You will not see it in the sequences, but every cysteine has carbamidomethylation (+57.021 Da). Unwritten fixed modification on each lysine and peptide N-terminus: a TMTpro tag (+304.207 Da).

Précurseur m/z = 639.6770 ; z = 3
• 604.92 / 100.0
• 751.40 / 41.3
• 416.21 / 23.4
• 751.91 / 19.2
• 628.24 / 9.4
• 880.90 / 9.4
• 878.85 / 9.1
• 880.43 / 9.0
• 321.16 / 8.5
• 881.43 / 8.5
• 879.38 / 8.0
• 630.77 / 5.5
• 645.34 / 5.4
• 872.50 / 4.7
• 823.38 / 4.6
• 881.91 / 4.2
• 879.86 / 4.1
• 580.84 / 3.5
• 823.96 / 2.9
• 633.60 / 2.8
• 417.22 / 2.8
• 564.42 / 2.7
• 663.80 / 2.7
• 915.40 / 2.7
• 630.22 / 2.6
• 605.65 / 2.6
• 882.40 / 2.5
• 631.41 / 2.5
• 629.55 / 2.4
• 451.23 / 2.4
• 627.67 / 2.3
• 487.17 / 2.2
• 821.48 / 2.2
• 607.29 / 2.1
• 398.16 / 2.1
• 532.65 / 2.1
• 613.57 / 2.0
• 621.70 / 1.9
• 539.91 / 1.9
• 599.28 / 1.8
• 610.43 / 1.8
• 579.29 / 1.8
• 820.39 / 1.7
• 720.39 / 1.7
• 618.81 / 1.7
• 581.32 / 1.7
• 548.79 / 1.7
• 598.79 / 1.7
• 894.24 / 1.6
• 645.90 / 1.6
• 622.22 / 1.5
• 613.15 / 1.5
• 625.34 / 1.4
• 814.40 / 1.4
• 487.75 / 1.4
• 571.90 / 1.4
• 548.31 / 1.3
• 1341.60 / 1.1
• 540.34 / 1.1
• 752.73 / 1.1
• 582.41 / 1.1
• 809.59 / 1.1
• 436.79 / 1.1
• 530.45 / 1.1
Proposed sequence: LREWLGTEPDGSPR
Conf.: very likely
Other contenders: none found
PTMs: only the fixed ones
Molecular formula: C78[13C]7H134N22[15N]2O26
Intensity explained: 26%
Bond coverage: 5 of 13
From protein: Bacterial transcriptional activator domain-containing protein (KY5_4695, A0A291QE28)
Location: 832-845
Stretches of unproven order: L1-L5, G6-T7, P9-D10, G11-S12, P13-R14
Annotated peaks: 398.16 is y4-18, 416.21 is y4, 417.22 is y4 13C, 580.84 is b7^2, 628.24 is y6, 645.34 is b8^2, 751.40 is b10^2, 823.38 is b12^2, 915.40 is y9

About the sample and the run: The sample was obtained from Streptomyces formicae. Sample details: material: whole-cell biomass; medium: SFM agar; time: 5 days growth. Cleaved with trypsin. The fragmentation method was CID, and the measurements were made on Orbitrap Eclipse. The fragment scans are low resolution (about ±0.5 m/z).